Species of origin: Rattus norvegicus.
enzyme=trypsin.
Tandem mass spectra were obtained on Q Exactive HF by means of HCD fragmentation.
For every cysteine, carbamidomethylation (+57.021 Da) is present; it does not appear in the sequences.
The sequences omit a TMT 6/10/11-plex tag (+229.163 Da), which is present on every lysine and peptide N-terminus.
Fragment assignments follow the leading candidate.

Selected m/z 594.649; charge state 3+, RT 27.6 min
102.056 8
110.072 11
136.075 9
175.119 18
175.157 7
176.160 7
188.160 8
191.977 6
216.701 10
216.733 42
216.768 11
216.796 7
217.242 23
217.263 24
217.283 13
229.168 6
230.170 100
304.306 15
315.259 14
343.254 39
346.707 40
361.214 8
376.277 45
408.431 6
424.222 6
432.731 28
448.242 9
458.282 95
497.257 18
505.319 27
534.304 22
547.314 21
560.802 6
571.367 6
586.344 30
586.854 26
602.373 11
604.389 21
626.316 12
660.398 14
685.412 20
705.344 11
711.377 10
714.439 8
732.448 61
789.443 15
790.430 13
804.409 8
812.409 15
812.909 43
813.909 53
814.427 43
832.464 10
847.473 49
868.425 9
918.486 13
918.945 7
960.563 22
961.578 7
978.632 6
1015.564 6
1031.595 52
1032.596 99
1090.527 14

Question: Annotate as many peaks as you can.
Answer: 175.12 y1 | 346.71 y3²⁺ | 432.73 y5²⁺ | 497.26 y6²⁺ | 711.38 y10²⁺ | 361.21 b1 | 448.24 b2 | 547.31 b3 | 660.40 b4 | 789.44 b5 | 918.49 b6 | 1090.53 b8 | 804.41 b10²⁺ | 424.22 y5-NH3²⁺ | 102.06 Imm-E | 230.17 whole tag

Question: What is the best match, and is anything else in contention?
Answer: MSVIEEGDCKR (99%)

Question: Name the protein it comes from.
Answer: Glycogen phosphorylase, brain form (Pygb, P53534), residues 429 to 439.

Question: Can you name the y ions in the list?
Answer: y1, y3, y5, y6 and y10.